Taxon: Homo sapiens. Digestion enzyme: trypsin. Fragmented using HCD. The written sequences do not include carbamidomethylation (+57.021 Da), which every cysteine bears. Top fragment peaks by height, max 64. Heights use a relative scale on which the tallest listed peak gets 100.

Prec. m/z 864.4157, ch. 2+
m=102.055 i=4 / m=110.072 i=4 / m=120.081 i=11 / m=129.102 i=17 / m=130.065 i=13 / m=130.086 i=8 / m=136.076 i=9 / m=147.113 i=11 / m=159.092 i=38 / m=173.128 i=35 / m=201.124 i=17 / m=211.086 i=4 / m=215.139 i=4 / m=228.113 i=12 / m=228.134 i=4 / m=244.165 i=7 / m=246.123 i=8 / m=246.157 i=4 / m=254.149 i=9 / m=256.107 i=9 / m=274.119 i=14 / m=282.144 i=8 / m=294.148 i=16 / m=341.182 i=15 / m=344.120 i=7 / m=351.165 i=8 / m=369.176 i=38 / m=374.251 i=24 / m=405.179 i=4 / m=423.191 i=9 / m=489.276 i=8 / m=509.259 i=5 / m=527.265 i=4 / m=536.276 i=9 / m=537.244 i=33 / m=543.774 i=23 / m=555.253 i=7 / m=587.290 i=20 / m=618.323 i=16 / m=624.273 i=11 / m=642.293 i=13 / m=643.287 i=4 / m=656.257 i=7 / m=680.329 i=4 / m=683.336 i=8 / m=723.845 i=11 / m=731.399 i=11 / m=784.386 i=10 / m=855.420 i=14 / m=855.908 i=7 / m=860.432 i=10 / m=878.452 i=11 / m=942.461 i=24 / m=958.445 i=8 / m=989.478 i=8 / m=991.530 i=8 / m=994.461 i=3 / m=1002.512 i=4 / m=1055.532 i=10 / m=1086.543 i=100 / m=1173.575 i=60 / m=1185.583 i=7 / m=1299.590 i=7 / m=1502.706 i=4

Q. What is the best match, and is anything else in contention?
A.
  [Gln->pyro-Glu]-QGISWSPEEIEDARK	almost certain

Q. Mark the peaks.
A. 102.055: immonium E, 129.102: y1-H2O, 130.086: y1-NH3, 147.113: y1, 159.092: immonium W, 246.123: int(SW-CO), 254.149: a3, 256.107: int(SW-H2O), 274.119: int(SW), 282.144: b3, 341.182: a4, 351.165: b4-H2O, 369.176: b4, 374.251: y3, 489.276: y4, 537.244: b5-H2O, 543.774: y9++, 555.253: b5, 587.290: y10++, 618.323: y5, 624.273: b6-H2O, 642.293: b6, 680.329: y11++, 723.845: y12++, 731.399: y6, 855.908: precursor-NH3++, 1086.543: y9, 1173.575: y10
Another precursor seems to contribute: SLGGNDELSATFLEM[Oxidation]K/2 at m/z 864.41, with 201.124: b2, 294.148: y2, 423.191: y3, 536.276: y4, 784.386: y6, 942.461: y8